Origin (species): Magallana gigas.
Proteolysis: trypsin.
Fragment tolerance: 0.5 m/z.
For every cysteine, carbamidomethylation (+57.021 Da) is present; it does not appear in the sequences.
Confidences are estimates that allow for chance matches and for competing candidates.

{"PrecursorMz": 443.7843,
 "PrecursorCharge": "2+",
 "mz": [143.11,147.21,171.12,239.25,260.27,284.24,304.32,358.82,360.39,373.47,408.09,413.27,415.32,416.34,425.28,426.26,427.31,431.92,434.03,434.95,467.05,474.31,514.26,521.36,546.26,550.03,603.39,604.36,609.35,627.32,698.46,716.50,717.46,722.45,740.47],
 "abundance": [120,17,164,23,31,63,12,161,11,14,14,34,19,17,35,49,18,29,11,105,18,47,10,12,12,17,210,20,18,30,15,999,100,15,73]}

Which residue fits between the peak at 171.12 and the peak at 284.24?
Peak-to-peak difference 113.12; matches leucine or isoleucine (L/I), residue mass 113.08.

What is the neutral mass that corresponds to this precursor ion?
In daltons, 885.554, from (m/z − 1.00728) × 2.

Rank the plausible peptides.
1. GILETILK (confidence 0.99)

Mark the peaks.
260.27 -> y2, 474.31 -> y4, 603.39 -> y5, 716.50 -> y6, 358.82 -> y6(2+), 171.12 -> b2, 284.24 -> b3, 413.27 -> b4, 627.32 -> b6, 740.47 -> b7, 143.11 -> a2, 434.95 -> precursor-18(2+), 604.36 -> y5 13C, 717.46 -> y6 13C

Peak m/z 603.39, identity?
m/z 603.39 is identified as y5, representing the last 5 residues (ETILK), charge 1+.

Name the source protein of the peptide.
COP9 signalosome complex subunit 4 (CGI_10019314, K1R3V8), residues 31 to 38.